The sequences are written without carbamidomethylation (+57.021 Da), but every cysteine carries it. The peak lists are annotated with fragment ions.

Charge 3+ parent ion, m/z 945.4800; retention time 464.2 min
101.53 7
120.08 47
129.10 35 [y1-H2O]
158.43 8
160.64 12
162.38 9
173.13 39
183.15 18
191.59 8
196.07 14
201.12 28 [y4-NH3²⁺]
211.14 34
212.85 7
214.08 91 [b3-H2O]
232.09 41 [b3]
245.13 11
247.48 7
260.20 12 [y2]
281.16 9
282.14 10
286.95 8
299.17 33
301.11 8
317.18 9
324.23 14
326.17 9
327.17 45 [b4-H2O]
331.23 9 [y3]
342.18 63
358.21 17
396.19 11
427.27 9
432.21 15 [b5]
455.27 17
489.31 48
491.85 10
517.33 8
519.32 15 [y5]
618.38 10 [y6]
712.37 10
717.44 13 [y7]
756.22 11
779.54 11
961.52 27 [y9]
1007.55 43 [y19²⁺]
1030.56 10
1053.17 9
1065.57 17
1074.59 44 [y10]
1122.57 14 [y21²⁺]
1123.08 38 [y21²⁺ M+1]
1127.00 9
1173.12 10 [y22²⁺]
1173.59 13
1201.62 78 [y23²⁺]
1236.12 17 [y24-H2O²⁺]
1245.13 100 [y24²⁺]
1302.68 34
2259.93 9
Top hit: GSSLSGTDDGAQEVVKDILEDVVTSAIK isolated at M+1
Confidence: strong
Could also be: -
Mods: none
Molecular formula: C119H201N31O48
Theoretical neutral mass: 2832.4240 Da
Matched intensity: 52%
Bond coverage: 13 of 27
Neutral mass: 2833.418 Da (M+1 peak)
Order not shown by the fragments: G1-S3, G10-I18, E20-D21, T24-S25, I27-K28

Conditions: Organism of origin: Homo sapiens. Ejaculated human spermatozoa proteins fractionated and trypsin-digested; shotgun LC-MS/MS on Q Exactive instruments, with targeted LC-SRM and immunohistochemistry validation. Sample details: material: ejaculated spermatozoa. Proteins were proteolysed with trypsin. The fragments were produced by HCD.